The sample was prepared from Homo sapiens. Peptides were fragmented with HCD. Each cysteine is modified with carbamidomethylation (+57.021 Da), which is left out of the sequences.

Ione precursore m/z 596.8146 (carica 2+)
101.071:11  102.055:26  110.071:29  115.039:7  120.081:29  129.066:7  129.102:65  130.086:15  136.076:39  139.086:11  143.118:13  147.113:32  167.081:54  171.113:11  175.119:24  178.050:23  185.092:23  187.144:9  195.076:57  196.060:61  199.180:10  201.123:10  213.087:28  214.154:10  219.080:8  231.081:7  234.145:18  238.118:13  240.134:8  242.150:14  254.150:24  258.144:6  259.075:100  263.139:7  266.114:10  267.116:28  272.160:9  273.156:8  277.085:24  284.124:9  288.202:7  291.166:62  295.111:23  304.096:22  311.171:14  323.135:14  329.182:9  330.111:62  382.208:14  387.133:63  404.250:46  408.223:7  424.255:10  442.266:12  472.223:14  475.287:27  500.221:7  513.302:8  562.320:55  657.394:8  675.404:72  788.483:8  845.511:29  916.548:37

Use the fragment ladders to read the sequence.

For precursor m/z 596.8146 and charge 2+: neutral mass 1191.615 Da.

y ladder (C-terminus first), start = water + proton (19.018):
y1 147.113: +128.095 = K
y2 234.145: +87.032 = S
y3 291.166: +57.021 = G
y4 404.250: +113.084 = L/I
y5 475.287: +71.037 = A
y6 562.320: +87.033 = S
y7 675.404: +113.084 = L/I
y8 788.483: +113.079 = L/I
y9 845.511: +57.028 = G
y10 916.548: +71.037 = A
The whole peptide (MH+) lies 276.07 above the last y ion, matching perhaps E + M(+15.99) (order unknown)

That gives {276.07}AGLLSALGSK; these steps do not settle the rest. Read L as L or I.

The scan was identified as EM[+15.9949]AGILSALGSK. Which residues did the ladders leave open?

276.07: EM[+15.9949], 276.078 by calculation
Peptide mass: 1191.617 Da (calculated).

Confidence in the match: 0.99
Fragment ions: internal AG-CO 101.071, a1 102.055, internal AG 129.066, y1-H2O 129.102, y1-NH3 130.086, internal GI-CO 143.118, y1 147.113, internal GI 171.113, internal LS 201.123, b2-CH4SO 213.087, internal M[+15.9949]A 219.080, y2 234.145, internal LGS-H2O 240.134, internal AGI 242.150, internal LSA-H2O 254.150, internal LGS 258.144, b2-H2O 259.075, internal LSA 272.160, y3-H2O 273.156, b2 277.085, b3-CH4SO 284.124, y3 291.166, internal SALG 329.182, b3-H2O 330.111, b4-H2O 387.133, y4 404.250, y5 475.287, b5-H2O 500.221, y6 562.320, y7-H2O 657.394, y7 675.404, y8 788.483, y9 845.511, y10 916.548